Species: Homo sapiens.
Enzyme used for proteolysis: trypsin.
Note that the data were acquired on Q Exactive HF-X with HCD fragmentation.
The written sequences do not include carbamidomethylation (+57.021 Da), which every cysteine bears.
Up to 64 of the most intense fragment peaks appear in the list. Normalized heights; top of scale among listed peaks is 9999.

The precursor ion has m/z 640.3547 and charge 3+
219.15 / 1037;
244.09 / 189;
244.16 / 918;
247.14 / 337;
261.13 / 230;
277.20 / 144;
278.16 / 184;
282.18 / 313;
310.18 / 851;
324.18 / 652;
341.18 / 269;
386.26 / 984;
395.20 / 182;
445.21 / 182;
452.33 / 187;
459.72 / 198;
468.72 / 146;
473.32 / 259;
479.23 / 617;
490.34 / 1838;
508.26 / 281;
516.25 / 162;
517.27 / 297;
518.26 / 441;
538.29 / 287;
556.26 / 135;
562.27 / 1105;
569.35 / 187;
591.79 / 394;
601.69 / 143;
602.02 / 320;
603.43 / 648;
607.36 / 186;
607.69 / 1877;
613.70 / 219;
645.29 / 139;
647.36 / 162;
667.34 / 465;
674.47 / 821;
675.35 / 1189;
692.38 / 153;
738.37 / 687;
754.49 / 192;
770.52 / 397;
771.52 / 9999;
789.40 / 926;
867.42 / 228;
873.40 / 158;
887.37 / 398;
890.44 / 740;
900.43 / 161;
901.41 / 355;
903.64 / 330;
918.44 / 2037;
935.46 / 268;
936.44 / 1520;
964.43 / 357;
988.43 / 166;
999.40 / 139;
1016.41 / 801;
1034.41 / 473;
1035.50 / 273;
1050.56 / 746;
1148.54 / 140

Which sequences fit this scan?
DR(+6.02)SNT(+79.97)LNEK(+4.03)PALPVIR(+6.02)
Estimated confidence: strong, 90%
Other candidates: DR(+6.02)S(+79.97)NTLNEK(+4.03)PALPVIR(+6.02), very weak, 10%
The site of the modification is ambiguous.

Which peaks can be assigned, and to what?
244.09 int NE; 261.13 b2-NH3; 277.20 y2-NH3; 278.16 b2; 282.18 int PAL; 386.26 y7²⁺; 395.20 b7-H3PO4²⁺; 452.33 y8²⁺; 459.72 b8-H3PO4²⁺; 473.32 y4-NH3; 479.23 b4; 490.34 y4; 562.27 b5-H3PO4; 603.43 y5; 607.69 precursor-H3PO4³⁺; 674.47 y6; 675.35 b6-H3PO4; 754.49 y7-NH3; 771.52 y7; 789.40 b7-H3PO4; 887.37 b7; 903.64 y8; 918.44 b8-H3PO4; 999.40 b8-NH3; 1016.41 b8; 1050.56 b9-H3PO4; 1148.54 b9

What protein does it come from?
Synergin gamma (SYNRG, Q9UMZ2), residues 1096 to 1111.